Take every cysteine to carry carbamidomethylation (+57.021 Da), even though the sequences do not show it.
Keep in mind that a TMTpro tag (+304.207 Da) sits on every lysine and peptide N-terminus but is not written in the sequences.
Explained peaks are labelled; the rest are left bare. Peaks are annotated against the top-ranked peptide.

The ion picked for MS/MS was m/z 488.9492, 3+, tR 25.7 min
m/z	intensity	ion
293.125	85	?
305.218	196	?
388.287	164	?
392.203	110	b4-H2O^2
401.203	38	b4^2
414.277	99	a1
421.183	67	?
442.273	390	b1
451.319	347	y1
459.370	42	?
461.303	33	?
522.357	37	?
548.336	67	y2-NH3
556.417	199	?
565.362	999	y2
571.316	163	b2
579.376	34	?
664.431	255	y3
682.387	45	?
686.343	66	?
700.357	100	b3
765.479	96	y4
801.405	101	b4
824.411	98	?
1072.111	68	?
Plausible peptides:
1) HEETVNK, 99%
PTMs: only the fixed ones
Elemental formula: C51[13C]14H107N13[15N]4O20
Calculated monoisotopic mass: 1463.8229 Da
Matched intensity: 71%
Bonds covered: 6 of 6
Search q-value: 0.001
Protein: TATA element modulatory factor (TMF1, P82094)
Position in protein: 177-183
Order taken from the database: none

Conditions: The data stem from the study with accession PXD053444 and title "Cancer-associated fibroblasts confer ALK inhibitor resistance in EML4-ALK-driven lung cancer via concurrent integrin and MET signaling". Derived from Homo sapiens. The sample: run type: fraction series; extract: whole proteome (no phospho-enrichment); tmt channels: vehicle (DMSO) or ALK inhibitor (AL1), monoculture or coculture with fibroblasts, 4 replicates each; fraction: 08. Digestion protease: trypsin. Instrument used: Q Exactive.